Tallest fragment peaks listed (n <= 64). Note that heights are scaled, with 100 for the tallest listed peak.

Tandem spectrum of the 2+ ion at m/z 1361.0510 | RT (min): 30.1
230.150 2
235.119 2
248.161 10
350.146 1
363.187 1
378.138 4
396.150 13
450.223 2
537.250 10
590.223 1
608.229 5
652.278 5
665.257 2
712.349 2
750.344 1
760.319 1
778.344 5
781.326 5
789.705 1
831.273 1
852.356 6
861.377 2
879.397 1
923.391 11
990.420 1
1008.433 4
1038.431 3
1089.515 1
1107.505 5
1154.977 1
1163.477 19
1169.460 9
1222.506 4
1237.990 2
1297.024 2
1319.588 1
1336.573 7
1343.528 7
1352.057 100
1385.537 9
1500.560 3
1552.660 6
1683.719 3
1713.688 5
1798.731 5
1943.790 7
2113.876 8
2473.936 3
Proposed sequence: EEHPDGLTEVNDTDMDAAEDSSDTK (prob. 0.99)
PTMs: none
Chemical formula: C107H165N29O52S
Calculated mass: 2720.0879 Da
Bonds covered: 19 of 24
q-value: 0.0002
Fragment assignments:
230.150,y2-H2O
235.119,int(HP)
248.161,y2
350.146,int(HPD)
363.187,y3
378.138,b3-H2O
396.150,b3
450.223,y4
537.250,y5
590.223,b5-H2O
608.229,b5
652.278,y6
665.257,b6
750.344,a7
760.319,b7-H2O
778.344,b7
781.326,y7
852.356,y8
861.377,b8-H2O
879.397,b8
923.391,y9
990.420,b9-H2O
1008.433,b9
1038.431,y10
1107.505,b10
1154.977,y22-NH3(2+)
1163.477,y22(2+)
1169.460,y11
1336.573,b12
1352.057,prec-H2O(2+)
1385.537,y13
1500.560,y14
1552.660,b14
1713.688,y16
1798.731,b16
1943.790,y18
2113.876,y20
2473.936,b23

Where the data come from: Origin (species): Arabidopsis thaliana. Conditions of this sample: material: cell suspension culture; extract: GSrhino affinity purification, on-bead digest. Protease: trypsin. What were the spectra measured on? Q Exactive.